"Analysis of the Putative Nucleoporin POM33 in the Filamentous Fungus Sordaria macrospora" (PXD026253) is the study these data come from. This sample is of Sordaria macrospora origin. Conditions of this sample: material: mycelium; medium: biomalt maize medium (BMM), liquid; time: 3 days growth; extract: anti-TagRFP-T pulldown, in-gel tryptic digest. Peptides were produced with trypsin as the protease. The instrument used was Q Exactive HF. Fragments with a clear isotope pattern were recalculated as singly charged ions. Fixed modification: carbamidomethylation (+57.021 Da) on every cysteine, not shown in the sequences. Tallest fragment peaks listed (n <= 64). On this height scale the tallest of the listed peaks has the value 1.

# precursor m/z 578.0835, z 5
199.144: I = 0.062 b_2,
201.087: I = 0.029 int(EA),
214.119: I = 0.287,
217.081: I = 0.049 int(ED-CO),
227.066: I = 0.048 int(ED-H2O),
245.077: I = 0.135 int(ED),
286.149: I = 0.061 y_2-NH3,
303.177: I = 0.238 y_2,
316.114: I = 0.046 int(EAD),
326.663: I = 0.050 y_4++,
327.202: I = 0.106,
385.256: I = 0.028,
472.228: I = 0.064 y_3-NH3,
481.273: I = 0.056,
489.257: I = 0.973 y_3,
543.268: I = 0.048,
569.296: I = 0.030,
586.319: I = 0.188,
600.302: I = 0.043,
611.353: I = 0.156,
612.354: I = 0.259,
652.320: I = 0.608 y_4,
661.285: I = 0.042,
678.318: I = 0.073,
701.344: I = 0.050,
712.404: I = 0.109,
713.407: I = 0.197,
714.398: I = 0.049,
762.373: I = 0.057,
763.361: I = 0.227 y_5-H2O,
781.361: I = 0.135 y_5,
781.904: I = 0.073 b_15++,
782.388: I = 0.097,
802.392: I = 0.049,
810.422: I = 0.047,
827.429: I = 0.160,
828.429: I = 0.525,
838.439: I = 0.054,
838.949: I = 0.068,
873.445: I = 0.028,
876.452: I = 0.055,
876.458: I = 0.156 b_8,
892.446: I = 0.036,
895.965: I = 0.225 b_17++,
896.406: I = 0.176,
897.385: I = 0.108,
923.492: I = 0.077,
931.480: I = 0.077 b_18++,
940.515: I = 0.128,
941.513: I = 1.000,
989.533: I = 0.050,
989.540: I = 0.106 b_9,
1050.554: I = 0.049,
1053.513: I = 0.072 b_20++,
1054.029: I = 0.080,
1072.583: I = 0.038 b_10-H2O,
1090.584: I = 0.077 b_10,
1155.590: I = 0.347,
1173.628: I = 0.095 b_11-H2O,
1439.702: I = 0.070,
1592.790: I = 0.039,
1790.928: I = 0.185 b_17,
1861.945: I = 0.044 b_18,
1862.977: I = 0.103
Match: VVKPHEADLTTGKDALDAEDEYWQR
Assignment confidence: high
Alternative assignments: nothing close
Modified residues: none; Elemental formula: C126H192N34O44; Monoisotopic mass: 2885.3832 Da; Precursor error: -0.7 ppm; Matched intensity: 43%; Bonds covered: 11 of 24; From protein: Amino acid permease/ SLC12A domain-containing protein (SMACR_09625, A0A8S8ZFP5); Organism: Sordaria macrospora; Residues whose order the peaks leave open: K3-D8, T11-A15, L16-D17, E19-D20, Q24-R25